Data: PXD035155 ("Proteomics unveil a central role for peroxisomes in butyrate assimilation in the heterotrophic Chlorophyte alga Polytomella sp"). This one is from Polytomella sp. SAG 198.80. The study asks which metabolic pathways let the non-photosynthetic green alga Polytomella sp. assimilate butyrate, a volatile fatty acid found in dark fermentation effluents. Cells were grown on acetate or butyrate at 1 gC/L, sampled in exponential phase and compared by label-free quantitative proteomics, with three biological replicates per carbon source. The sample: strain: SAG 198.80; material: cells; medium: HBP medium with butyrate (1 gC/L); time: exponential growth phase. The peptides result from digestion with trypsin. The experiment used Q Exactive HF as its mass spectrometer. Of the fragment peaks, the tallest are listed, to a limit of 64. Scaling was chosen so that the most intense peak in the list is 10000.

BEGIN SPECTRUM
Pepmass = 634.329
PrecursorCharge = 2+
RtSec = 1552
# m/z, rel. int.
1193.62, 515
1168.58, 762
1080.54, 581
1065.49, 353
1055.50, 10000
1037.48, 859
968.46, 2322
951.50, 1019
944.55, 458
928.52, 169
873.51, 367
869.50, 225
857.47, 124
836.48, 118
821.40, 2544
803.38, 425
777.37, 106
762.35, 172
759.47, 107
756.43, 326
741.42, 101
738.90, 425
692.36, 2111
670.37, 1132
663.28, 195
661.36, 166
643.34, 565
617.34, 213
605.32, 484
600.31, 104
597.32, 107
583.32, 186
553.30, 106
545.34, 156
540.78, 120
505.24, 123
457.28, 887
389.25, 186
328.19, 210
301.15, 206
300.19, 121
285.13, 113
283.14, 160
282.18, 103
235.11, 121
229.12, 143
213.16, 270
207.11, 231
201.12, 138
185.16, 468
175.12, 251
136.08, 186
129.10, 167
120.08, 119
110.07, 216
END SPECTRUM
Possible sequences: {"VLSFESSETLR": "very high, 99%"}
PTMs: none
Chemical formula: C55H90N14O20
Calculated mass: 1266.6456 Da
Share of listed intensity explained: 67%
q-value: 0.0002
Protein match: AMP-dependent synthetase/ligase domain-containing protein (PPAR00522_LOCUS22549, A0A7S0VR33)
Order taken from the database: S7-E8, T9-L10
Peak assignments: y(1) +R 175.12; y(3) +TL 389.25; y(5) +SE 605.32; y(6) +S 692.36; y(7) +E 821.40; y(8) +F 968.46; y(9) +S 1055.50; y(10) +L 1168.58; b(2) +VL 213.16; b(3) +S 300.19; y(7)-H2O 803.38; y(9)-H2O 1037.48; b(3)-H2O 282.18; a(2) 185.16; internal-LS 201.12; internal-SF-CO 207.11; internal-SF 235.11; immonium F 120.08
Probably co-isolated: GTYANTLVTGIR (2+, m/z 633.35): y(5) 545.34; y(7) 759.47; y(8) 873.51; y(9) 944.55